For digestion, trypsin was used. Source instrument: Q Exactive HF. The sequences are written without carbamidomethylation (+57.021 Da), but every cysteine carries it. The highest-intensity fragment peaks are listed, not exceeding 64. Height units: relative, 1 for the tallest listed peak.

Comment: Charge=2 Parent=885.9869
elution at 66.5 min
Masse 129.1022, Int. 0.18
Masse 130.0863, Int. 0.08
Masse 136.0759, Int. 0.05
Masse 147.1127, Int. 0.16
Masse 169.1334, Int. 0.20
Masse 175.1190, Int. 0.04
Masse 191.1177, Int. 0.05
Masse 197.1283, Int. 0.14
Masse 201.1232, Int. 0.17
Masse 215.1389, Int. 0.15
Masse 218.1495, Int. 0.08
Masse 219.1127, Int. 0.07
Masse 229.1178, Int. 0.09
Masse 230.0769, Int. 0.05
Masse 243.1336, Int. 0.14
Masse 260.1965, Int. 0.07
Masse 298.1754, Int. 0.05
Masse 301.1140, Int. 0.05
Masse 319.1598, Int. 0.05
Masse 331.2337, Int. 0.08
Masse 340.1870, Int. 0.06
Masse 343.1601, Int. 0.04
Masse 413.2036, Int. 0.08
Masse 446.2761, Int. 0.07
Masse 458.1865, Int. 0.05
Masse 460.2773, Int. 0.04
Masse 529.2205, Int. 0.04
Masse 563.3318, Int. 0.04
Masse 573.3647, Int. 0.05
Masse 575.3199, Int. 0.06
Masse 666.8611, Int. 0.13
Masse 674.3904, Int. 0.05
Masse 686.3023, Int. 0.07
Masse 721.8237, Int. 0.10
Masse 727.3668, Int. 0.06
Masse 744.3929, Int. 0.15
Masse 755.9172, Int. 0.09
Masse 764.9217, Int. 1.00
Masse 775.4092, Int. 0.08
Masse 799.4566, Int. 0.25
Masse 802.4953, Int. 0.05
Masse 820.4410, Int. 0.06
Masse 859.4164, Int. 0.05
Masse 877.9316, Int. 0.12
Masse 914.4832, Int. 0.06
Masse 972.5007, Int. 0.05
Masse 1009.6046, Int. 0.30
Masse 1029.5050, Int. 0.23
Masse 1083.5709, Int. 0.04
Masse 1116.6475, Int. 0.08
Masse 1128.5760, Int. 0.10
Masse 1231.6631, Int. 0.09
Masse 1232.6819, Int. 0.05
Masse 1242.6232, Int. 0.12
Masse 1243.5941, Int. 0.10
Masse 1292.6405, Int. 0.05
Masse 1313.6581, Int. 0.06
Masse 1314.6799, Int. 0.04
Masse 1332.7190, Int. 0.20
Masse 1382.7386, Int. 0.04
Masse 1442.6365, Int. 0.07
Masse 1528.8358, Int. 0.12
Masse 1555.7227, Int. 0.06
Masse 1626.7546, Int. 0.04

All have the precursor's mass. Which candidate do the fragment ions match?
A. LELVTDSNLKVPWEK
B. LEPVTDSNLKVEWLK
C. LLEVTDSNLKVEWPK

Answer: B

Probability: 0.99
Assigned peaks:
y1-H2O 129.10
y1-NH3 130.09
y1 147.11
internal-PV-CO 169.13
internal-PV 197.13
internal-VT 201.12
a2 215.14
b2 243.13
y2 260.20
internal-PVT 298.18
b3 340.19
internal-PVTD 413.20
y3 446.28
y4 575.32
y11^2+ 666.86
y5 674.39
y13-H2O^2+ 755.92
y13^2+ 764.92
y14-H2O^2+ 820.44
y9 1116.65
y10 1231.66
y11 1332.72
y13 1528.84
Looks chimeric with: DLNDANVDDPELEAIK (2+), giving b2 229.12, y3 331.23, b3 343.16, b4 458.19, y4 460.28, y5 573.36, y7 799.46, y8 914.48, y9 1029.51, y10 1128.58, y11 1242.62, y12 1313.66